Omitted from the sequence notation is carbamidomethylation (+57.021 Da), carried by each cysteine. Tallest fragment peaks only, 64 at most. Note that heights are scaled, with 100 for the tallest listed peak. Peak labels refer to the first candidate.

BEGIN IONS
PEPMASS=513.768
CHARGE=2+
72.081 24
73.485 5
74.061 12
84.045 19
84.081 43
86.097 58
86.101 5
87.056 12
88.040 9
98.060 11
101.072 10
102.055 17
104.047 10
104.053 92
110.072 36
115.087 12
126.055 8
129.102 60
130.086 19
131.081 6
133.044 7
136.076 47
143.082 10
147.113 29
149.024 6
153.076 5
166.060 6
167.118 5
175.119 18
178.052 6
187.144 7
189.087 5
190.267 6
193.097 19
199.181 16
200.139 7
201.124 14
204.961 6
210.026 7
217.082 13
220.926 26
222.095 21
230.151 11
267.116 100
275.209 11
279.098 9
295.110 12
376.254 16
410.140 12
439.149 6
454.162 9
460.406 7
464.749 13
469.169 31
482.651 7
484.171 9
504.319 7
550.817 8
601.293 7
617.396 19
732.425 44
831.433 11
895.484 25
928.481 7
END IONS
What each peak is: y1 = 147.113, y2 = 275.209, y3 = 376.254, y4 = 504.319, y5 = 617.396, y6 = 732.425, y7 = 895.484, b2 = 295.110, b3 = 410.140, y1-H2O = 129.102, y1-NH3 = 130.086, a2 = 267.116, int(TK) = 230.151, int(YD) = 279.098, imm T = 74.061, imm Q-NH3 = 84.045, imm K-NH3 = 84.081, imm L/I = 86.097, imm D = 88.040, imm Q = 101.072, imm M = 104.053, imm Y = 136.076
Candidate: MYDIQTKK
Posterior probability: 99%
Modifications: none; Formula: C45H75N11O14S; Calculated monoisotopic mass: 1025.5216 Da; Share of listed intensity explained: 58%; Cleavages seen: 7 of 7; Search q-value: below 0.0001; Measured neutral mass: 1025.521 Da; Residues the ladder does not order: none

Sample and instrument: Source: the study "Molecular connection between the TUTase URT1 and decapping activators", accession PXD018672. Organism(s): Arabidopsis thaliana. The proteins were cleaved with trypsin.